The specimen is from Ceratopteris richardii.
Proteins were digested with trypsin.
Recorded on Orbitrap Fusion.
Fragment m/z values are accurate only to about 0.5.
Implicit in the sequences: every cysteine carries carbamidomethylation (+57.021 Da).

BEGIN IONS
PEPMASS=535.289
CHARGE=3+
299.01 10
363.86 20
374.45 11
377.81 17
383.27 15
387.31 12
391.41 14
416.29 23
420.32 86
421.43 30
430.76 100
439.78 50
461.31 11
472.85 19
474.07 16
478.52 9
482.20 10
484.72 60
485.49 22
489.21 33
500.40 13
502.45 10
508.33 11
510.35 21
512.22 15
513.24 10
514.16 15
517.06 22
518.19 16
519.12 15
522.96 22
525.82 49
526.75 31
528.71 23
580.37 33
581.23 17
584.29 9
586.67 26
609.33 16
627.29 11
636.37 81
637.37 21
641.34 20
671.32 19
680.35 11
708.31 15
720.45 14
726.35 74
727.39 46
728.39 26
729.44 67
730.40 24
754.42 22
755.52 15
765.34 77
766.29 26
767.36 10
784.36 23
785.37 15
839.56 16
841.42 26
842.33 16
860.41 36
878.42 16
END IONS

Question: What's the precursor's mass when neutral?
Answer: The expression (m/z − 1.00728) × 3 evaluates to 1602.845 Da.

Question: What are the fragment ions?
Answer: y6+ (636.37); y7+ +E (765.34); y7++ (383.27); y8+ +I (878.42); y8++ (439.78); y9++ +V (489.21); b6+ (627.29); b7+ +V (726.35); b7++ (363.86); b8+ +I (839.56); b8++ (420.32); b9++ +E (484.72); b11++ +GM(+15.99) (586.67); b14++ +SVV (729.44); b6-H2O+ (609.33); y6+ isotope (637.37); y7+ isotope (766.29)

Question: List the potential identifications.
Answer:
#1 HVVFGSVIEGM(+15.99)SVVK - 0.99

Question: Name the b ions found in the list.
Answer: b6, b7, b8, b9, b11 and b14.

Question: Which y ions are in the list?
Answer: y6, y7, y8 and y9.

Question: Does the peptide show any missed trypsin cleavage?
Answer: No missed sites.

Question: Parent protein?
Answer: Peptidyl-prolyl cis-trans isomerase (KP509_01G091900, A0A8T2VLW3), residues 133 to 147.